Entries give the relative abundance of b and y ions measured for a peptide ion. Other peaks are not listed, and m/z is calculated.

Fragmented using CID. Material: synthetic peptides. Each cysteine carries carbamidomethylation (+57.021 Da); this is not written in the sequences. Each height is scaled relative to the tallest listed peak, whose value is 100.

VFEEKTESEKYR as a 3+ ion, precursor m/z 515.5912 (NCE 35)
- ion 247.1441: 14 "b2"
- ion 338.1823: 4 "y2"
- ion 341.6796: 14 "y5^2"
- ion 376.1867: 2 "b3"
- ion 406.2009: 2 "y6^2"
- ion 456.7247: 6 "y7^2"
- ion 466.2773: 6 "y3"
- ion 505.2293: 2 "b4"
- ion 520.7722: 4 "y8^2"
- ion 585.2935: 19 "y9^2"
- ion 595.3198: 2 "y4"
- ion 633.3243: 2 "b5"
- ion 649.8148: 100 "y10^2"
- ion 682.3519: 4 "y5"
- ion 723.3490: 89 "y11^2"
- ion 811.3945: 2 "y6"
- ion 863.4146: 3 "b7"
- ion 912.4421: 4 "y7"

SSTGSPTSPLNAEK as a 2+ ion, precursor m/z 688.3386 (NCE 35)
- ion 276.1554: 3 "y2"
- ion 333.1405: 3 "b4"
- ion 347.1925: 4 "y3"
- ion 420.1725: 11 "b5"
- ion 430.2296: 1 "y8^2"
- ion 461.2354: 5 "y4"
- ion 478.7560: 22 "y9^2"
- ion 517.2253: 3 "b6"
- ion 522.2720: 3 "y10^2"
- ion 550.7828: 2 "y11^2"
- ion 574.3195: 2 "y5"
- ion 601.3066: 2 "y12^2"
- ion 618.2729: 4 "b7"
- ion 644.8226: 2 "y13^2"
- ion 671.3723: 33 "y6"
- ion 705.3050: 3 "b8"
- ion 758.4043: 11 "y7"
- ion 859.4520: 5 "y8"
- ion 915.4418: 2 "b10"
- ion 956.5048: 100 "y9"
- ion 1029.4847: 2 "b11"
- ion 1043.5367: 8 "y10"
- ion 1100.5219: 11 "b12"
- ion 1229.5645: 3 "b13"

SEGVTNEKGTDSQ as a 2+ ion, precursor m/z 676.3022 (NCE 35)
- ion 217.0819: 3 "b2"
- ion 234.1084: 10 "y2"
- ion 274.1034: 2 "b3"
- ion 318.1534: 2 "y6^2"
- ion 349.1354: 3 "y3"
- ion 373.1718: 2 "b4"
- ion 439.6961: 6 "y8^2"
- ion 450.1831: 1 "y4"
- ion 474.2195: 21 "b5"
- ion 490.2200: 1 "y9^2"
- ion 507.2045: 6 "y5"
- ion 539.7542: 4 "y10^2"
- ion 559.7516: 4 "b11^2"
- ion 568.2650: 1 "y11^2"
- ion 588.2624: 3 "b6"
- ion 603.2676: 7 "b12^2"
- ion 632.7862: 3 "y12^2"
- ion 635.2995: 14 "y6"
- ion 717.3050: 4 "b7"
- ion 764.3421: 9 "y7"
- ion 845.4000: 4 "b8"
- ion 878.3850: 100 "y8"
- ion 902.4214: 2 "b9"
- ion 1003.4691: 9 "b10"
- ion 1118.4960: 24 "b11"
- ion 1205.5281: 24 "b12"

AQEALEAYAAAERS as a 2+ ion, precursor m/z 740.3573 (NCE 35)
- ion 262.1510: 6 "y2"
- ion 329.1456: 4 "b3"
- ion 391.1936: 11 "y3"
- ion 400.1827: 4 "b4"
- ion 462.2307: 35 "y4"
- ion 513.2667: 12 "b5"
- ion 533.2678: 36 "y5"
- ion 576.2882: 2 "y11^2"
- ion 604.3049: 28 "y6"
- ion 640.8095: 3 "y12^2"
- ion 642.3093: 14 "b6"
- ion 687.8361: 100 "b13^2"
- ion 704.8388: 7 "y13^2"
- ion 713.3464: 29 "b7"
- ion 767.3682: 36 "y7"
- ion 838.4053: 27 "y8"
- ion 876.4098: 21 "b8"
- ion 947.4469: 28 "b9"
- ion 967.4479: 29 "y9"
- ion 1018.4840: 34 "b10"
- ion 1080.5320: 14 "y10"
- ion 1089.5211: 17 "b11"
- ion 1151.5691: 6 "y11"
- ion 1218.5637: 12 "b12"
- ion 1280.6117: 9 "y12"

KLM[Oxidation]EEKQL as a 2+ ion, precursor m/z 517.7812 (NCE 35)
- ion 242.1863: 33 "b2"
- ion 259.1526: 3 "y4^2"
- ion 260.1605: 12 "y2"
- ion 388.2554: 12 "y3"
- ion 389.2217: 9 "b3"
- ion 397.1917: 3 "y6^2"
- ion 452.2339: 47 "b7^2"
- ion 453.7337: 8 "y7^2"
- ion 646.3406: 6 "y5"
- ion 647.3069: 21 "b5"
- ion 775.4019: 100 "b6"
- ion 793.3760: 12 "y6"
- ion 906.4601: 13 "y7"

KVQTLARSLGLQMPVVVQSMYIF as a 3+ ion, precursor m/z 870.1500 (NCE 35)
- ion 279.1703: 3 "y2"
- ion 442.2336: 2 "y3"
- ion 499.3113: 3 "b9^2"
- ion 527.8220: 2 "b10^2"
- ion 584.3641: 7 "b11^2"
- ion 648.3933: 16 "b12^2"
- ion 660.3062: 3 "y5"
- ion 713.9136: 34 "b13^2"
- ion 762.4399: 3 "b14^2"
- ion 788.3647: 10 "y6"
- ion 797.4992: 2 "b7"
- ion 811.9742: 15 "b15^2"
- ion 861.5084: 16 "b16^2"
- ion 887.4332: 4 "y7"
- ion 911.0426: 29 "b17^2"
- ion 975.0719: 24 "b18^2"
- ion 984.5259: 1 "y17^2"
- ion 986.5016: 2 "y8"
- ion 1018.5879: 11 "b19^2"
- ion 1020.0444: 4 "y18^2"
- ion 1076.5865: 1 "y19^2"
- ion 1084.1082: 53 "b20^2"
- ion 1085.5699: 19 "y9"
- ion 1165.6398: 100 "b21^2"
- ion 1167.7208: 15 "b11"
- ion 1182.6228: 7 "y10"
- ion 1222.1818: 11 "b22^2"
- ion 1240.6738: 4 "y22^2"
- ion 1313.6632: 2 "y11"

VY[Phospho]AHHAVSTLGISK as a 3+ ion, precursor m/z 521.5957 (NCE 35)
- ion 234.1448: 10 "y2"
- ion 343.1053: 32 "b2"
- ion 344.6338: 74 "b5^2"
- ion 347.2289: 5 "y3"
- ion 353.2107: 1 "y7^2"
- ion 380.1523: 97 "b6^2"
- ion 402.7449: 2 "y8^2"
- ion 404.2504: 14 "y4"
- ion 414.1425: 8 "b3"
- ion 429.6866: 65 "b7^2"
- ion 438.2635: 3 "y9^2"
- ion 473.2025: 14 "b8^2"
- ion 506.7929: 50 "y10^2"
- ion 517.3344: 4 "y5"
- ion 551.2014: 45 "b4"
- ion 575.3224: 12 "y11^2"
- ion 580.2684: 4 "b10^2"
- ion 608.7792: 13 "b11^2"
- ion 610.8409: 65 "y12^2"
- ion 618.3821: 13 "y6"
- ion 665.3212: 15 "b12^2"
- ion 688.2603: 16 "b5"
- ion 705.4141: 80 "y7"
- ion 708.8372: 9 "b13^2"
- ion 732.3558: 100 "y13^2"
- ion 759.2974: 12 "b6"
- ion 804.4825: 68 "y8"
- ion 858.3658: 5 "b7"
- ion 875.5197: 32 "y9"
- ion 1012.5786: 4 "y10"
- ion 1216.5510: 2 "b11"

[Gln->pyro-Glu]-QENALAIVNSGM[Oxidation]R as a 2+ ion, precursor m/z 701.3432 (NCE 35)
- ion 241.0819: 1 "b2"
- ion 322.1544: 2 "y2"
- ion 355.1248: 6 "b3"
- ion 379.1758: 4 "y3"
- ion 426.1619: 25 "b4"
- ion 466.2079: 11 "y4"
- ion 524.2844: 1 "y10^2"
- ion 539.2460: 37 "b5"
- ion 580.2508: 45 "y5"
- ion 581.3058: 11 "y11^2"
- ion 610.2831: 74 "b6"
- ion 645.8271: 2 "y12^2"
- ion 679.3192: 100 "y6"
- ion 723.3672: 53 "b7"
- ion 792.4033: 41 "y7"
- ion 822.4356: 33 "b8"
- ion 863.4404: 34 "y8"
- ion 936.4785: 2 "b9"
- ion 976.5244: 7 "y9"
- ion 1023.5106: 5 "b10"
- ion 1047.5615: 1 "y10"
- ion 1227.5674: 2 "b12"

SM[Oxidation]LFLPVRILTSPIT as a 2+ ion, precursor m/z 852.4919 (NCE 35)
- ion 330.2024: 34 "y3"
- ion 348.1588: 4 "b3"
- ion 417.2344: 16 "y4"
- ion 495.2272: 7 "b4"
- ion 500.3135: 2 "y9^2"
- ion 518.2820: 8 "y5"
- ion 608.3112: 19 "b5"
- ion 631.3661: 5 "y6"
- ion 644.3783: 1 "b11^2"
- ion 678.9161: 5 "y12^2"
- ion 687.8943: 8 "b12^2"
- ion 705.3640: 1 "b6"
- ion 735.4581: 2 "y13^2"
- ion 736.4207: 14 "b13^2"
- ion 744.4502: 2 "y7"
- ion 792.9627: 24 "b14^2"
- ion 804.4324: 5 "b7"
- ion 900.5513: 8 "y8"
- ion 960.5335: 3 "b8"
- ion 1073.6176: 10 "b9"
- ion 1096.6725: 71 "y10"
- ion 1186.7017: 44 "b10"
- ion 1209.7566: 14 "y11"
- ion 1287.7494: 41 "b11"
- ion 1356.8250: 9 "y12"
- ion 1374.7814: 100 "b12"
- ion 1469.9091: 2 "y13"

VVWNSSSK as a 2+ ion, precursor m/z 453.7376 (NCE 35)
- ion 199.1441: 28 "b2"
- ion 354.6692: 8 "y6^2"
- ion 385.2234: 2 "b3"
- ion 404.2034: 2 "y7^2"
- ion 408.2089: 3 "y4"
- ion 522.2518: 7 "y5"
- ion 708.3311: 100 "y6"
- ion 807.3995: 3 "y7"

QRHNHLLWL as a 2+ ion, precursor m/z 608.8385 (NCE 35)
- ion 268.6380: 2 "b4^2"
- ion 285.1670: 6 "b2"
- ion 318.1812: 27 "y2"
- ion 337.1675: 6 "b5^2"
- ion 393.7095: 19 "b6^2"
- ion 422.2259: 2 "b3"
- ion 431.2653: 5 "y3"
- ion 450.2516: 60 "b7^2"
- ion 536.2688: 9 "b4"
- ion 543.2912: 100 "b8^2"
- ion 544.8093: 6 "y8^2"
- ion 673.3277: 9 "b5"
- ion 681.4083: 3 "y5"
- ion 786.4118: 20 "b6"
- ion 795.4512: 2 "y6"
- ion 899.4958: 35 "b7"
- ion 932.5101: 4 "y7"

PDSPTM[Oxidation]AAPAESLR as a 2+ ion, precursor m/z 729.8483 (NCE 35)
- ion 213.0870: 2 "b2"
- ion 300.1190: 7 "b3"
- ion 375.2350: 10 "y3"
- ion 397.1718: 3 "b4"
- ion 481.2422: 2 "y9^2"
- ion 498.2195: 2 "b5"
- ion 504.2776: 6 "y4"
- ion 531.7661: 5 "y10^2"
- ion 575.3148: 6 "y5"
- ion 580.2924: 52 "y11^2"
- ion 623.8085: 55 "y12^2"
- ion 645.2549: 6 "b6"
- ion 672.3675: 100 "y6"
- ion 716.2920: 11 "b7"
- ion 743.4046: 41 "y7"
- ion 787.3291: 27 "b8"
- ion 814.4418: 30 "y8"
- ion 955.4189: 2 "b10"
- ion 961.4772: 10 "y9"
- ion 1062.5248: 4 "y10"
- ion 1084.4615: 5 "b11"
- ion 1159.5776: 22 "y11"
- ion 1246.6096: 8 "y12"
- ion 1284.5776: 2 "b13"
- ion 1361.6366: 2 "y13"

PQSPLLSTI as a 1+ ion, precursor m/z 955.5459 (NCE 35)
- ion 313.1506: 14 "b3"
- ion 410.2034: 3 "b4"
- ion 433.2657: 2 "y4"
- ion 523.2875: 20 "b5"
- ion 546.3497: 2 "y5"
- ion 636.3715: 84 "b6"
- ion 643.4025: 100 "y6"
- ion 723.4036: 39 "b7"
- ion 730.4345: 51 "y7"
- ion 824.4512: 30 "b8"
- ion 858.4931: 2 "y8"